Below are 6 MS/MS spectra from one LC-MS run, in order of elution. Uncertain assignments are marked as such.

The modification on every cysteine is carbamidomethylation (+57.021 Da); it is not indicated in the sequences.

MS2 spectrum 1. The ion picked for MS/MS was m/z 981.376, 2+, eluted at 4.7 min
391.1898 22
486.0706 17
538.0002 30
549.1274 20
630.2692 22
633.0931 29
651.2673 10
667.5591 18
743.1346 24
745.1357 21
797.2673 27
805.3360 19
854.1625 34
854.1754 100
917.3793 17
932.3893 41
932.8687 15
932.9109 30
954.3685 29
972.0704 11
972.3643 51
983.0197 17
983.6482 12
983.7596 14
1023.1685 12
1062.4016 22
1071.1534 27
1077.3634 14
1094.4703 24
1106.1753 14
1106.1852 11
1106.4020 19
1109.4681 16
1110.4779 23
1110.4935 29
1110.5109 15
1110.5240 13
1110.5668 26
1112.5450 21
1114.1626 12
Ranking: {"EEENKS(ph)SSEGGDAGNDTR": "20%", "EEENKSS(ph)SEGGDAGNDTR": "20%", "EEENKSSS(ph)EGGDAGNDTR": "15%"}
The site of the modification is ambiguous.
Peak labels (top candidate):
y3	391.1898
b5	630.2692
b6	797.2673
y8	805.3360
parent-H3PO4(2+)	932.3893
parent-H2O(2+)	972.3643

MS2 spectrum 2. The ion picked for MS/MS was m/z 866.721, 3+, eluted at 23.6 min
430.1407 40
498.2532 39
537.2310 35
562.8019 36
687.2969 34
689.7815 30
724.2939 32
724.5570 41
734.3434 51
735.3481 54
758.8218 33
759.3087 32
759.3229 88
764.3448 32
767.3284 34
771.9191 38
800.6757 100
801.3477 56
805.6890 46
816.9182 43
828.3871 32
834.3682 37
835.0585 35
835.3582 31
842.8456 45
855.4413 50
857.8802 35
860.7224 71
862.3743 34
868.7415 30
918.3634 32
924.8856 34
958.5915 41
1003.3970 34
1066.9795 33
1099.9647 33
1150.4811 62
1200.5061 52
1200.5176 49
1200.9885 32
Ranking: {"VVTTNY(ph)KPVANHQY(ph)NIEYER": "30%", "VVTTNYKPVANHQY(ph)NIEY(ph)ER": "20%", "VVTTNY(ph)KPVANHQYNIEY(ph)ER": "10%"}
The site of the modification is ambiguous.
Peak labels (top candidate):
b5-NH3	498.2532
y11(2+)	758.8218
y18(3+)	800.6757
parent-H2O(3+)	860.7224
y18(2+)	1200.5061

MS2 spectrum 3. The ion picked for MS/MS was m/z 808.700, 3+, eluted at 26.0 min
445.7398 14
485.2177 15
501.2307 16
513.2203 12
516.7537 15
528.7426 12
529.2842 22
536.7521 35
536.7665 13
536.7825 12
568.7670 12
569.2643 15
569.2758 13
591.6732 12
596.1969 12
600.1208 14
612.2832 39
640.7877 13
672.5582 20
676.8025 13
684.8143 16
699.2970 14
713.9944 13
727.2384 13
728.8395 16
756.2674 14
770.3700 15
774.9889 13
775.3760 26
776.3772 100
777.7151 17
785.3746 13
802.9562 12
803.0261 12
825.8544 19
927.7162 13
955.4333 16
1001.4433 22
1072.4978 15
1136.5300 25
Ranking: {"ELEREESGAAESPALVT(ph)PDSEK": "75%", "ELEREESGAAESPALVTPDS(ph)EK": "10%"}
The site of the modification is ambiguous.
Peak labels (top candidate):
b9(2+)	501.2307
b10(2+)	536.7521
y10(2+)	568.7670
y10(2+) iso1	569.2643
y11(2+)	612.2832
y12(2+)	676.8025
b14(2+)	728.8395
b15-H2O(2+)	776.3772
b15(2+)	785.3746
parent-NH3(3+)	803.0261
b9	1001.4433
b10	1072.4978
y10	1136.5300

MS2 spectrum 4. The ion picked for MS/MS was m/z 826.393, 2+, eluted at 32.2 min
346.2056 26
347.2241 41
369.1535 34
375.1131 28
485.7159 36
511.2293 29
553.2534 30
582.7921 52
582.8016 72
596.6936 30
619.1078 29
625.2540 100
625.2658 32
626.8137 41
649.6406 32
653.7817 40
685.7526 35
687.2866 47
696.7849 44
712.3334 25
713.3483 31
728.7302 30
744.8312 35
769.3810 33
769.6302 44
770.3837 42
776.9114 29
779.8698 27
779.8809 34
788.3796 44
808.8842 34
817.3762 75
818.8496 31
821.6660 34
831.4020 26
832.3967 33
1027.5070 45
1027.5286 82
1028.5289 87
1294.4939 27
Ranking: {"DLGDSHPVLY(ph)QSLK": "90%"}
Peak labels:
y3	347.2241
y9(2+)	582.7921
b6	625.2540
b12(2+)	696.7849
y12(2+)	712.3334
b13-NH3(2+)	744.8312
parent-H2O(2+)	817.3762
y6	831.4020
y8	1027.5286
y8 iso1	1028.5289

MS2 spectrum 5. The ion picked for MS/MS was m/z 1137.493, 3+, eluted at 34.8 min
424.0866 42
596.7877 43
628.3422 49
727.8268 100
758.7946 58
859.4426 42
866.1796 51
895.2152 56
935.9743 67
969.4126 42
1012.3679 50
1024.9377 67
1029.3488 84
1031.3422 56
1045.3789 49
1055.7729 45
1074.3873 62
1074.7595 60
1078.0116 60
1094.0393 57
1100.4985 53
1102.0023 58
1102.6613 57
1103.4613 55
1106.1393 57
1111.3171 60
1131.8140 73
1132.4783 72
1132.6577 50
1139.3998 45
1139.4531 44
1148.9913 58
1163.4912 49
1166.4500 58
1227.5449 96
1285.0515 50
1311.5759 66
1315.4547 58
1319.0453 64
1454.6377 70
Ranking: {"NNVGERDDDVPADMVAEESGPGAQNS(ph)PYQLR": "55%"}
Peak labels:
y13(2+)	727.8268
y7-H3PO4	859.4426
parent-NH3(3+)	1131.8140
y21(2+)	1148.9913
b23(2+)	1163.4912
b24(2+)	1227.5449
b26-H3PO4(2+)	1319.0453
y13	1454.6377

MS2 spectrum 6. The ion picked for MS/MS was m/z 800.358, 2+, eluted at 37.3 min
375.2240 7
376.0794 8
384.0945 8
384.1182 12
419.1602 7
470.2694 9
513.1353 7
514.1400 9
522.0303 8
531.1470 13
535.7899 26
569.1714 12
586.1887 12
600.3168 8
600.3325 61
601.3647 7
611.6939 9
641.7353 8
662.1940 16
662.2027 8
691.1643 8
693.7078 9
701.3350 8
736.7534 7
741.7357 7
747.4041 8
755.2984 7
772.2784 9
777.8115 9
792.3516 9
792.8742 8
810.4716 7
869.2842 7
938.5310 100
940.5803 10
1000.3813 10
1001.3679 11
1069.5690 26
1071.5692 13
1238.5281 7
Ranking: {"Y(ph)SAEMPQLPQDLK": "90%"}
Peak labels:
y3	375.2240
b3-H2O	384.0945
internal SAEM	419.1602
b4-H2O	513.1353
b4	531.1470
y5	600.3325
b5	662.1940
b7-H2O	869.2842
y8	938.5310
b8	1000.3813
y9	1069.5690

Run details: The sample comes from Homo sapiens. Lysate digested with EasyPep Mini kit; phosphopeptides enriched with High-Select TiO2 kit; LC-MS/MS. Recorded for this sample: strain: HEK293T; material: cell lysate; extract: TiO2 phosphopeptide enrichment. The protein sample was treated with trypsin for digestion.